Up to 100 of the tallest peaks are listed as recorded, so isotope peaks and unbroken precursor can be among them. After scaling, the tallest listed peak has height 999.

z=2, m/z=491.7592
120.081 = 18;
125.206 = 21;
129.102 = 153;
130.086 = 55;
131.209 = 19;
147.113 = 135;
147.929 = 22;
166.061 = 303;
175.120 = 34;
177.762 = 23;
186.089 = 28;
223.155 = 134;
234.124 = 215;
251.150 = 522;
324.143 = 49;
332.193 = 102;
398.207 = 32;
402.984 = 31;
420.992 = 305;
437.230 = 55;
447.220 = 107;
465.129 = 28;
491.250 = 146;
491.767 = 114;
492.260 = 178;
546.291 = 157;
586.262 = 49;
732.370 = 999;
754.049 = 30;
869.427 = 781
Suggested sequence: IHWVDNAK
Reliability: 99%
Modified residues: none
Formula: C45H67N13O12
Monoisotopic mass: 981.5032 Da
Explained intensity: 68%
Bond coverage: 6 of 7
Source protein: Geranylgeranyl transferase type-2 subunit beta (LOC113492201, A0A7E5VAP8)
Residues: 256-263
Organism: Trichoplusia ni
Annotated peaks: 129.102 (y1-H2O), 130.086 (y1-NH3), 147.113 (y1), 186.089 (int. NA), 223.155 (a2), 251.150 (b2), 324.143 (int. HW), 332.193 (y3), 437.230 (b3), 447.220 (y4), 546.291 (y5), 732.370 (y6), 869.427 (y7)

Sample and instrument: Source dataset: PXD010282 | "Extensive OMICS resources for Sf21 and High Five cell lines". Species listed for the study: Spodoptera frugiperda and Trichoplusia ni. Conditions of this sample: strain: High Five; material: cells; extract: tryptic peptides, high pH reversed-phase prefractionated; method: MaxQuant Andromeda peak list, HCD FTMS. Proteins were cut into peptides with trypsin. Charge deconvolution was applied to those fragments whose charge was readable.